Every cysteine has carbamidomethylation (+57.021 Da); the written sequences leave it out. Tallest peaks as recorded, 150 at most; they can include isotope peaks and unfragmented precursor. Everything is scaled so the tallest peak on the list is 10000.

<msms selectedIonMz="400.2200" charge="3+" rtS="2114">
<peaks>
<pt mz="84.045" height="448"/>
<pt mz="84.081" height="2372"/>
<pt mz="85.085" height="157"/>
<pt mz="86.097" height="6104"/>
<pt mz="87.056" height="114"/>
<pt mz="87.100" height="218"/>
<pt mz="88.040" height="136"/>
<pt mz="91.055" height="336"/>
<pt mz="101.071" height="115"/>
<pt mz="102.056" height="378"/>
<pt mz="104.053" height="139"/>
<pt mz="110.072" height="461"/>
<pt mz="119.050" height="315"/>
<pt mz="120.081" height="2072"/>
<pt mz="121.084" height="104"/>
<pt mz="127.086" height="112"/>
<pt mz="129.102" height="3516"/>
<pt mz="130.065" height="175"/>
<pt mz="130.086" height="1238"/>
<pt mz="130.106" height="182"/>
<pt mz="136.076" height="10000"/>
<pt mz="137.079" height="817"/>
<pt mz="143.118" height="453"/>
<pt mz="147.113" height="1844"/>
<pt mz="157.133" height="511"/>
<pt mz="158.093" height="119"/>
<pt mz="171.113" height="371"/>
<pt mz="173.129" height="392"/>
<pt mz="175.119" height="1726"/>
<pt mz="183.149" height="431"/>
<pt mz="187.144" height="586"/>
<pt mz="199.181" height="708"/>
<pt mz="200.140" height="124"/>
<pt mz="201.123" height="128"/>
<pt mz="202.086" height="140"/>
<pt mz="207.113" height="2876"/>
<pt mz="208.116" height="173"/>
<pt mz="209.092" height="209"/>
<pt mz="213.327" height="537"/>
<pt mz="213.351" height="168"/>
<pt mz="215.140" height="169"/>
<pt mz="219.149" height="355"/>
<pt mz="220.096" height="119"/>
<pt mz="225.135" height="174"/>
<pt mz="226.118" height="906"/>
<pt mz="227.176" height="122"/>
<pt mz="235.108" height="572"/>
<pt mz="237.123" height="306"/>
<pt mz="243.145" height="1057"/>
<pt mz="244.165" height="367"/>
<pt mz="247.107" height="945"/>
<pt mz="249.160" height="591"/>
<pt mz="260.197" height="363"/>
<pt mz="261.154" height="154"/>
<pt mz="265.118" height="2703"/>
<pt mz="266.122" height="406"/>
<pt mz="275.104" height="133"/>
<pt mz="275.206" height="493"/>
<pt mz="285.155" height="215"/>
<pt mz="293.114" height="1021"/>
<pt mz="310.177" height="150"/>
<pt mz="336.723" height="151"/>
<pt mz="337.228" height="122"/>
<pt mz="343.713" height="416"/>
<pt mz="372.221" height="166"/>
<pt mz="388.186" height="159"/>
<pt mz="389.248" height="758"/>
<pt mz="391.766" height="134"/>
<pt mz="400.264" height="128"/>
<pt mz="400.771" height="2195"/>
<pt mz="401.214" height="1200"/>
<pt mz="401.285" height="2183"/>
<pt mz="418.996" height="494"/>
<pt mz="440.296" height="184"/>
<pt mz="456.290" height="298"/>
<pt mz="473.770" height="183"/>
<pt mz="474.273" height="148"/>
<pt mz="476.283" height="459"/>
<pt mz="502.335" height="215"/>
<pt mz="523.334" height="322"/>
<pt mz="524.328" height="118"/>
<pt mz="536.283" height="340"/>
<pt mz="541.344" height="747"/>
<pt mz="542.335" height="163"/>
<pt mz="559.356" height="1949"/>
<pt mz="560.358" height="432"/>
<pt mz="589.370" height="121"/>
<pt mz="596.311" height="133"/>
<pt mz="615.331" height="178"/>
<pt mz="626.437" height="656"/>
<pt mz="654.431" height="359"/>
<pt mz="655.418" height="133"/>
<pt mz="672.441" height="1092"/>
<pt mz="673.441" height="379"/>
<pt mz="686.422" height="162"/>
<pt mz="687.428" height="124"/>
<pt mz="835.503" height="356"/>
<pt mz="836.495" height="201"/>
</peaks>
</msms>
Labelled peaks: 147.113 (y1) | 275.206 (y2) | 389.248 (y3) | 502.335 (y4) | 559.356 (y5) | 672.441 (y6) | 336.723 (y6^2) | 835.503 (y7) | 235.108 (b2) | 129.102 (y1-H2O) | 130.086 (y1-NH3) | 372.221 (y3-NH3) | 542.335 (y5-NH3) | 655.418 (y6-NH3) | 473.770 (y8-H2O^2) | 207.113 (a2) | 143.118 (LG-CO internal) | 171.113 (LG internal) | 243.145 (NK internal) | 265.118 (YE-CO internal) | 275.104 (YE-H2O internal) | 285.155 (GIN internal) | 293.114 (YE internal) | 84.045 (imm. E-H2O) | 84.081 (imm. K-NH3) | 86.097 (imm. L/I) | 87.056 (imm. N) | 102.056 (imm. E) | 136.076 (imm. Y) | 85.085 (imm. K-NH3 M+1) | 87.100 (imm. L/I M+1) | 130.106 (y1-H2O M+1) | 137.079 (imm. Y M+1) | 208.116 (a2 M+1) | 266.122 (YE-CO internal M+1) | 337.228 (y6^2 M+1) | 474.273 (y8-H2O^2 M+1) | 560.358 (y5 M+1) | 673.441 (y6 M+1)
Hits:
- AYEYLGINKK - confident, 99%
Modifications: none
Calculated mass: 1197.6394 Da
Bond coverage: 8 of 9
Protein match: Phosphorylase b kinase regulatory subunit (DPMN_152383, A0A9D4FLQ6)
Position in protein: 246-255
Organism: Dreissena polymorpha
Neutral mass: 1197.638 Da
Order taken from the database: A1-Y2

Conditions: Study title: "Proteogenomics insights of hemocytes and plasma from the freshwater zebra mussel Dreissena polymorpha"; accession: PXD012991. The sample was prepared from Dreissena polymorpha. Cleavage enzyme: trypsin. Which instrument? Q Exactive.